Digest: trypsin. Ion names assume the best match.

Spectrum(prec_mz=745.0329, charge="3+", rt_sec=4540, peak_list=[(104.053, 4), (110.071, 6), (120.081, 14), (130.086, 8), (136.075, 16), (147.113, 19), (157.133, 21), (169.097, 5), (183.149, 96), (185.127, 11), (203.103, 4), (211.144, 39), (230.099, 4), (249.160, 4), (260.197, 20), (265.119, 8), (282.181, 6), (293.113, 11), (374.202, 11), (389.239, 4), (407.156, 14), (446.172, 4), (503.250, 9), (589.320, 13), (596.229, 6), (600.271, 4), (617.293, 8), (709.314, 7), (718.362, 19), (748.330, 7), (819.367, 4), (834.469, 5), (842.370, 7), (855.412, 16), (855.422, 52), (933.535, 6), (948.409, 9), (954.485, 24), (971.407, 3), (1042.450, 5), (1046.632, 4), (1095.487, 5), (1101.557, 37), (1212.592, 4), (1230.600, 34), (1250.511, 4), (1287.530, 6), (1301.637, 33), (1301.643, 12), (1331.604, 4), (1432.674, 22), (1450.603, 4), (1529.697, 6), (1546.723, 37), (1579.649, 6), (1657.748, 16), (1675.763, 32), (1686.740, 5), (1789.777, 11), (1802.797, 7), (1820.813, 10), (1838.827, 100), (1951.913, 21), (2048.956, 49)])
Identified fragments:
  147.113 y1
  260.197 y2
  389.239 y3
  589.320 y5
  718.362 y6
  855.422 y7
  954.485 y8
  1101.557 y9
  1230.600 y10
  1301.637 y11
  1432.674 y12
  1546.723 y13
  1675.763 y14
  1838.827 y15
  1951.913 y16
  2048.956 y17
  185.127 b2
  282.181 b3
  130.086 y1-NH3
  1212.592 y10-H2O
  1529.697 y13-NH3
  1657.748 y14-H2O
  1820.813 y15-H2O
  157.133 a2
  169.097 internal AP
  183.149 internal PI-CO
  211.144 internal PI
  265.119 internal YE-CO
  293.113 internal YE
  407.156 internal YEN
  446.172 internal ENMA
  503.250 internal PIYE
  617.293 internal PIYEN
  748.330 internal PIYENM
  104.053 immonium M
  110.071 immonium H
  120.081 immonium F
  136.075 immonium Y
Suggested sequence: LAPIYENMAEFVHEAEELK
Reliability: confident
Runners-up: nothing close
PTMs: none | Chemical formula: C101H153N23O32S | Precursor error: -0.2 ppm | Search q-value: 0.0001 | Neutral mass: 2232.077 Da | Residues whose order the peaks leave open: L1-A2, A15-E16